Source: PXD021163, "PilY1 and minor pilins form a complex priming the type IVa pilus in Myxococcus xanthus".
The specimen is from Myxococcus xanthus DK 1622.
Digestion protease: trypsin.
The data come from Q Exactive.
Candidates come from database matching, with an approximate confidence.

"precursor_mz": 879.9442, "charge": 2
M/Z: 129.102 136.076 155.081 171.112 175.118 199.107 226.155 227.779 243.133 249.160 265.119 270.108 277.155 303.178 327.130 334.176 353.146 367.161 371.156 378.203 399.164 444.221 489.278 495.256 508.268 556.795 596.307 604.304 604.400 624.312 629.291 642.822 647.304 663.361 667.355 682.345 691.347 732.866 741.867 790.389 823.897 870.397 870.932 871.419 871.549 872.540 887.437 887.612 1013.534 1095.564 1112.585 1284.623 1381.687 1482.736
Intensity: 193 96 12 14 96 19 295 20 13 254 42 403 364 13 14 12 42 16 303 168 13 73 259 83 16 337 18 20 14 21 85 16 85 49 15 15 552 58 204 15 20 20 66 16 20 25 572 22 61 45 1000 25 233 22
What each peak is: y1 175.118 | y2 303.178 | y4 489.278 | y5 604.304 | y6 790.389 | y7 887.437 | y7(2+) 444.221 | y8(2+) 508.268 | y9 1112.585 | y9(2+) 556.795 | y11 1284.623 | y11(2+) 642.822 | y12 1381.687 | y12(2+) 691.347 | y13 1482.736 | y13(2+) 741.867 | b2 277.155 | b3 378.203 | b6 647.304 | y9-NH3 1095.564 | y12-H2O(2+) 682.345 | y13-H2O(2+) 732.866 | b6-H2O 629.291 | a2 249.160 | parent-H2O(2+) 870.932 | internal-PG 155.081 | internal-TP-CO 171.112 | internal-TP 199.107 | internal-PK 226.155 | internal-YT 265.119 | internal-PGD 270.108 | internal-PGDP 367.161 | internal-TPGD 371.156 | internal-PWD 399.164 | internal-PGDPK 495.256 | internal-PKPWD 624.312 | Y immonium 136.076
First choice: LYTPGDPKPWDSVQR
Estimated probability: 99%
Lower-ranked matches: none found
PTMs: none
Formula: C80H119N21O24
Calculated monoisotopic mass: 1757.8737 Da
Bonds covered: 11 of 14
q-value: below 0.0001